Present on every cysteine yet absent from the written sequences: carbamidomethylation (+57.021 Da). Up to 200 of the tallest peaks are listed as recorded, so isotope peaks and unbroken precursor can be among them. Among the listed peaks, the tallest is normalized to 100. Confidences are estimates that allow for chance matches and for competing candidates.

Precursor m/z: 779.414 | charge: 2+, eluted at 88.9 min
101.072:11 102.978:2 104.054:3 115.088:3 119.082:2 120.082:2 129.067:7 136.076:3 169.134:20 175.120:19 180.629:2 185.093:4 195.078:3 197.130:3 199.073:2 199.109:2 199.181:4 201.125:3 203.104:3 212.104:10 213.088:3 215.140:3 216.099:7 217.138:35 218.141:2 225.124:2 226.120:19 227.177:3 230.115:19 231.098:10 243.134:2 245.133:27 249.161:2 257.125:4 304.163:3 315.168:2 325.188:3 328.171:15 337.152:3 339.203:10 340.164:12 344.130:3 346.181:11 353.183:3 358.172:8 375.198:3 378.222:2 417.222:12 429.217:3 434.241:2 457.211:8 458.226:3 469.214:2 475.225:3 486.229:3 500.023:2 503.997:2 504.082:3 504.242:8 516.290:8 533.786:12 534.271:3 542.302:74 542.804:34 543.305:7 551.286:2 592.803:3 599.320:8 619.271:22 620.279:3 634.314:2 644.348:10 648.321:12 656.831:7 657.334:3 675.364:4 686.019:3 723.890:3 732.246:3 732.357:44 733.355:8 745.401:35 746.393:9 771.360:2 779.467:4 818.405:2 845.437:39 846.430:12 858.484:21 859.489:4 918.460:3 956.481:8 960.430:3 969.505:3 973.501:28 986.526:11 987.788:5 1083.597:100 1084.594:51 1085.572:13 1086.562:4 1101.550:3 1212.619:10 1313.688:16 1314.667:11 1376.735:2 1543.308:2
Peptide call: IMTEPQITQVNQR
Estimated confidence: 99%
Molecular formula: C65H112N20O22S
Matched intensity: 57%
Bond coverage: 9 of 12
Source protein: Peroxisomal acyl-coenzyme A oxidase 1 (ACOX1, Q15067)
Protein's organism: Homo sapiens
Stretches of unproven order: I1-M2, P5-Q6, N11-Q12
Marked peaks: Imm-Q 101.072 | Imm-M 104.054 | y1+ 175.120 | int. IT-H2O 197.130 | int. TE-CO 203.104 | int. TQ-H2O 212.104 | int. TE-H2O 213.088 | int. IT 215.140 | a2+ 217.138 | a2+ iso1 218.141 | int. PQ 226.120 | int. TQ 230.115 | int. TE 231.098 | b2+ 245.133 | b3-H2O+ 328.171 | int. PQI 339.203 | b3+ 346.181 | y3+ 417.222 | b4-H2O+ 457.211 | b4+ 475.225 | y4+ 516.290 | y9-NH3++ 533.786 | y9++ 542.302 | y9++ iso1 542.804 | y9++ iso2 543.305 | y5+ 644.348 | y6+ 745.401 | y7+ 858.484 | y7+ iso1 859.489 | y9+ 1083.597 | y9+ iso1 1084.594 | y11+ 1313.688

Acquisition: The sample is from Homo sapiens. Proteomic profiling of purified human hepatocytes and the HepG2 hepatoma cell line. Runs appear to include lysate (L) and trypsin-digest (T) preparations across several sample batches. The sample: method: Q Exactive, LC-MS/MS. Tandem mass spectra were obtained by HCD.